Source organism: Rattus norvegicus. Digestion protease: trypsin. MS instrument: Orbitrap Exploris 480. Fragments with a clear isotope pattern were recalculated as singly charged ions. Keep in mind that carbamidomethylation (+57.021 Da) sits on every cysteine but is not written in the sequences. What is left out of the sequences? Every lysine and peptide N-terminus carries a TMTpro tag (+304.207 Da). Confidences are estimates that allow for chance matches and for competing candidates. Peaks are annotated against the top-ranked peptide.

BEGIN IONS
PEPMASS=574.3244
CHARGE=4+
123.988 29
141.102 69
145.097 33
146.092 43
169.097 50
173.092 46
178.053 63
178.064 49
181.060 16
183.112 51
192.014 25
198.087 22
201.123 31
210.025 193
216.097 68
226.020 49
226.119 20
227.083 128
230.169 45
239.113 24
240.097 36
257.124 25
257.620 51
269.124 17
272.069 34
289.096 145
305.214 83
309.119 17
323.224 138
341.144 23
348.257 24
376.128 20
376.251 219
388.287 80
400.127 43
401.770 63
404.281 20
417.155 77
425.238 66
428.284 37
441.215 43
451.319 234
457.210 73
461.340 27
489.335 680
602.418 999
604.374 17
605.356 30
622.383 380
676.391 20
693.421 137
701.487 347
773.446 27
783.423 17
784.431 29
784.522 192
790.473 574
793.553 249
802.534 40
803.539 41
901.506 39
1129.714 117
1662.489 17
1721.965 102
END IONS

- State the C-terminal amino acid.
  It is lysine (K).

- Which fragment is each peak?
  602.42: b3; 489.34: b2; 790.47: y5; 622.38: y3; 701.49: b4; 451.32: y1; 376.25: b1; 784.52: b5-H2O; 289.10: int. QC; 693.42: y4; 305.21: tag ion; 417.16: int. QCQ; 141.10: int. PA-CO; 216.10: int. SQ; 183.11: int. VT-H2O; 169.10: int. PA; 173.09: int. TA; 803.54: b5+i; 802.53: b5; 901.51: y6-NH3; 145.10: int. TA-CO; 201.12: int. VT; 605.36: y3-NH3; 461.34: a2; 773.45: y5-NH3; 257.12: int. QQ; 348.26: a1; 198.09: int. SQ-H2O; 226.12: int. QP; 676.39: y4-NH3; 376.13: int. SQC; 604.37: y3-H2O

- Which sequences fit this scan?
  ALLVTASQCQQPAGNK, probability 99%